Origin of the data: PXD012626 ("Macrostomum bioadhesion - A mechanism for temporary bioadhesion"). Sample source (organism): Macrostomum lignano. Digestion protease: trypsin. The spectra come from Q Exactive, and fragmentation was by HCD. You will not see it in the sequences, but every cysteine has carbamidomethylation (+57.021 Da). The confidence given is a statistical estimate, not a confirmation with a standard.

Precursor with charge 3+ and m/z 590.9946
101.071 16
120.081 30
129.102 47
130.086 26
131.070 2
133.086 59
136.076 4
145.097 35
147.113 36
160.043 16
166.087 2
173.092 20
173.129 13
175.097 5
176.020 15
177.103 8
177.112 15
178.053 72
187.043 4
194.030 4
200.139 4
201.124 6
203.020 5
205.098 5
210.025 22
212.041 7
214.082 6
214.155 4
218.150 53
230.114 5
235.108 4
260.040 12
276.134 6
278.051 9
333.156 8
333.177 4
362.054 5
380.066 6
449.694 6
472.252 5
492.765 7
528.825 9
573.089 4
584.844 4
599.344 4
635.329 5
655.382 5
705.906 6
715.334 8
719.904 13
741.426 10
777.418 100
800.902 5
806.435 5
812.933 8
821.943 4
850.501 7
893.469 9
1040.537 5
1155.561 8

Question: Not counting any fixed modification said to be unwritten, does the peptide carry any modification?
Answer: None to report.

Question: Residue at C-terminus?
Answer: K, that is, lysine.

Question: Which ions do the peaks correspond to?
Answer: 129.10 y1-H2O; 130.09 y1-NH3; 147.11 y1; 173.13 a2; 200.14 y2-H2O; 201.12 b2; 218.15 y2; 333.18 y3; 472.25 b4; 492.77 b8(2+); 528.83 y9(2+); 655.38 b11(2+); 715.33 b6; 719.90 b12(2+); 777.42 b13(2+); 812.93 b14(2+)

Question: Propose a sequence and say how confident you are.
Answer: SLRDNELRIVLEDAK, 0.99
Looks chimeric with: TAGFQIDFSTDSRLSK [z=3] - 173.09 b2; 230.11 b3; 806.44 y7; 893.47 y8; 1040.54 y9; 1155.56 y10